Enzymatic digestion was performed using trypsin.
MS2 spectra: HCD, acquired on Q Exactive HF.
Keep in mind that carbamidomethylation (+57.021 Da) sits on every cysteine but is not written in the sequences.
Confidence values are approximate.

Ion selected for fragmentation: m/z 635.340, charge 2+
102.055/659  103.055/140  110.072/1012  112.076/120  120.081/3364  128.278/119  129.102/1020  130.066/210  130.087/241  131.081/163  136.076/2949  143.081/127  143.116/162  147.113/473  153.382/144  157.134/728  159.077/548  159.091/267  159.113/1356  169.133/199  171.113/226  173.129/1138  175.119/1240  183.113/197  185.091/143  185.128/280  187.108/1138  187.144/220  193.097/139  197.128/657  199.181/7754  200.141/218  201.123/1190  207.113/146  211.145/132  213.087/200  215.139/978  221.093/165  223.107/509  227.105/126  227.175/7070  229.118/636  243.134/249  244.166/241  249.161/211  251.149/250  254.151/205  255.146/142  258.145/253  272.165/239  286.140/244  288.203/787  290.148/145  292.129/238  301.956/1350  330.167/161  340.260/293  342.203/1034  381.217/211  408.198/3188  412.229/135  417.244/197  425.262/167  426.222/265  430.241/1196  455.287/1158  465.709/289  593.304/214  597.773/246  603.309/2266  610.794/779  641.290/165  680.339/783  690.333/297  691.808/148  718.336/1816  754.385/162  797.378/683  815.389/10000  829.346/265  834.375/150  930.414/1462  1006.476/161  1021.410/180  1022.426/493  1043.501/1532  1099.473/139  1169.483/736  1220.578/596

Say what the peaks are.
175.12: y1
288.20: y2
417.24: y3
603.31: y5
718.34: y6
815.39: y7
408.20: y7++
930.41: y8
465.71: y8++
1043.50: y9
227.18: b2
340.26: b3
455.29: b4
797.38: y7-H2O
199.18: a2
185.09: DP-CO internal
201.12: LD-CO internal
213.09: DP internal
215.14: EL-CO internal
229.12: LD internal
243.13: EL internal
342.20: LLD internal
102.06: imm(E)

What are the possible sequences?
#1 LLLDPN[+0.9840]GEELR	99%

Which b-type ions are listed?
b2, b3 and b4.